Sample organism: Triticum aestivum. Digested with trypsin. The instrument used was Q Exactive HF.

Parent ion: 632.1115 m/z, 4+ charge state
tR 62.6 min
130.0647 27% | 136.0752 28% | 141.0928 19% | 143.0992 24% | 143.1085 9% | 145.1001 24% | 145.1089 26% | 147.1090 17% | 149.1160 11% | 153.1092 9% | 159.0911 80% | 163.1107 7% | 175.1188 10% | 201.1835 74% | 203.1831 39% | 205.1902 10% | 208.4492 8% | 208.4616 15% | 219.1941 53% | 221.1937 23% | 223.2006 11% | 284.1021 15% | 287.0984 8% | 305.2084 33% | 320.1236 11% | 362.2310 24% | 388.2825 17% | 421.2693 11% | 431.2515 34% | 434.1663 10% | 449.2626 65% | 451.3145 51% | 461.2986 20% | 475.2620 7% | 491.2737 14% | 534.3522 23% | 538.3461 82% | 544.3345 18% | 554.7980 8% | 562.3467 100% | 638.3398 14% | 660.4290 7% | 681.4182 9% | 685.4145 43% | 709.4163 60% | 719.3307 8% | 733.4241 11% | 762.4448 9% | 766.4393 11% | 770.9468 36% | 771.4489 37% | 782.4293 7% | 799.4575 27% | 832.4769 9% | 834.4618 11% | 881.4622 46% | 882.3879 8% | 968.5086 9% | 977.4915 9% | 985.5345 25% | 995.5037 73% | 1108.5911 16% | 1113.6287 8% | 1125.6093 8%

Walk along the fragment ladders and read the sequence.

Precursor m/z 632.1115 at 4+ works out to 2524.417 Da neutral mass.

The y series goes from the C-terminus, and its starting value is water plus a proton (19.018):
y1 451.3145: +432.2967 = K(+304.21)
y2 538.3461: +87.0316 = S
y3 685.4145: +147.0684 = F
y4 799.4575: +114.0430 = N
y5 985.5345: +186.0770 = W
Remainder from the last y ion to MH+: 1539.89 = a gap, left open

b series (read from the N-terminus; start 1.007, a proton):
b1 362.2310: +361.2237 = G with the terminal +304.21
b2 449.2626: +87.0316 = S
b3 562.3467: +113.0841 = L/I
b4 709.4163: +147.0696 = F
b5 766.4393: +57.0230 = G
b6 881.4622: +115.0229 = D
b7 995.5037: +114.0415 = N
b8 1108.5911: +113.0874 = L/I

Between the cleavages of b 1108.5911 and y 985.5345, by the precursor mass: 432.31 = K(+304.21)

The peptide comes out as (itraq8)-GSLFGDNIK(itraq8)WNFSK(itraq8), calculated mass 2524.421 Da. Note that the steps do not separate L from I.

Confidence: 99%
Peak labels: {"b3+": 562.3467, "y2+": 538.3461, "imm W": 159.0911, "b7+": 995.5037, "b2+": 449.2626, "b4+": 709.4163, "y1+": 451.3145, "b6+": 881.4622, "y3+": 685.4145, "b9++ isotope": 771.4489, "b9++": 770.9468, "b2-H2O+": 431.2515, "intact tag": 305.2084, "y4+": 799.4575, "y5+": 985.5345, "b1+": 362.2310, "a3+": 534.3522, "b3-H2O+": 544.3345, "b8+": 1108.5911, "internal FGD": 320.1236, "b5+": 766.4393, "internal K(itraq8)WN": 733.4241, "a2+": 421.2693, "internal FGDN": 434.1663, "b7-H2O+": 977.4915, "a4+": 681.4182, "y5-NH3+": 968.5086, "internal GDN": 287.0984, "internal NIK(itraq8)": 660.4290, "y4-NH3+": 782.4293}